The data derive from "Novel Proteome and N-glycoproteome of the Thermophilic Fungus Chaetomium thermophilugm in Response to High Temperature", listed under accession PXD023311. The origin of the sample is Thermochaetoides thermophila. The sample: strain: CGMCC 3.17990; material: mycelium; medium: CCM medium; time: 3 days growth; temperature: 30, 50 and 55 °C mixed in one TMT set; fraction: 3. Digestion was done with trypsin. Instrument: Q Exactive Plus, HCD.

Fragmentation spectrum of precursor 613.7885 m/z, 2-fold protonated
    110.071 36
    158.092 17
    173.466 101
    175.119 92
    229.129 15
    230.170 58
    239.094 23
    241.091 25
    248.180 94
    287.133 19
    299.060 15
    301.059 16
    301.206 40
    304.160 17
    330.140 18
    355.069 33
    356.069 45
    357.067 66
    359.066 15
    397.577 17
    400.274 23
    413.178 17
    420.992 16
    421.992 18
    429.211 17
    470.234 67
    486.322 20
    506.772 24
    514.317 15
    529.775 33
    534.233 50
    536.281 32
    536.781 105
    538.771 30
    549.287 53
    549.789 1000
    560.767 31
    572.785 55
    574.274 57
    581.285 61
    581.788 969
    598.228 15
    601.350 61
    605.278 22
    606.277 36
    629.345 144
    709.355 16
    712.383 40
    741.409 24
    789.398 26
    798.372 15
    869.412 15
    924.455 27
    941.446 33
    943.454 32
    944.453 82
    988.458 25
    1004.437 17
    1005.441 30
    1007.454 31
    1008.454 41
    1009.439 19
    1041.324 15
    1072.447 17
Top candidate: (+229.16)-AVNDM(+15.99)M(+15.99)ER
How sure: 90%
Also possible: nothing close
Mods: a TMT 6/10/11-plex tag on the N-terminus, oxidation on M5 and oxidation on M6; Precursor error: -0.8 ppm; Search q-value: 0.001; Protein: ATP-dependent Clp protease proteolytic subunit (CTHT_0068390, G0SH21)
Peaks accounted for: 581.788 is precursor-CH4SO 2+; 629.345 is b4; 175.119 is y1; 601.350 is a4; 230.170 is tag ion; 534.233 is y4-CH4SO; 712.383 is b5-CH4SO; 301.206 is b1; 988.458 is b7-CH4SO; 400.274 is b2; 605.278 is precursor-NH3 2+; 486.322 is a3; 287.133 is y2-NH3; 158.092 is y1-NH3; 304.160 is y2; 598.228 is y4; 514.317 is b3